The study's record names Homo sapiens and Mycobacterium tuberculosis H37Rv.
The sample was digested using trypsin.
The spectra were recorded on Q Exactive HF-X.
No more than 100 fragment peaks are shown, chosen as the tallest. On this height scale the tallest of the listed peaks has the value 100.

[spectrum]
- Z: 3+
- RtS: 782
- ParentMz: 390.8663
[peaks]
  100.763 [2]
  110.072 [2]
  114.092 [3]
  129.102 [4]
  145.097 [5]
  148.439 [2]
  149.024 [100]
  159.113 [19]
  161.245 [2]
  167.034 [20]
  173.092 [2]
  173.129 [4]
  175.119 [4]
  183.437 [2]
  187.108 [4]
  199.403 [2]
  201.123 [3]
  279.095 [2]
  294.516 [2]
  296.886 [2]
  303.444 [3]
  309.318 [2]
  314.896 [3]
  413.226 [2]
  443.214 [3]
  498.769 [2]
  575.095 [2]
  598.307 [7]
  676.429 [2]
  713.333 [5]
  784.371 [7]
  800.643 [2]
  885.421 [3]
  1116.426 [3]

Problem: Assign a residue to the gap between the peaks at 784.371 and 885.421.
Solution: The gap amounts to 101.050; the matching residue is threonine (T) at residue mass 101.048.

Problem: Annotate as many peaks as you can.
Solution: y1 = 175.12, y3 = 413.23, y5 = 598.31, y6 = 713.33, y7 = 784.37, y8 = 885.42, y8^2+ = 443.21, b2 = 187.11, a2 = 159.11, H immonium = 110.07

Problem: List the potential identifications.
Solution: SVVTADGQTHR 99%

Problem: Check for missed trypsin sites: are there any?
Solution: It has none.

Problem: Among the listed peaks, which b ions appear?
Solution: b2.

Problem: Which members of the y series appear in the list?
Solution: y1, y3, y5, y6, y7 and y8.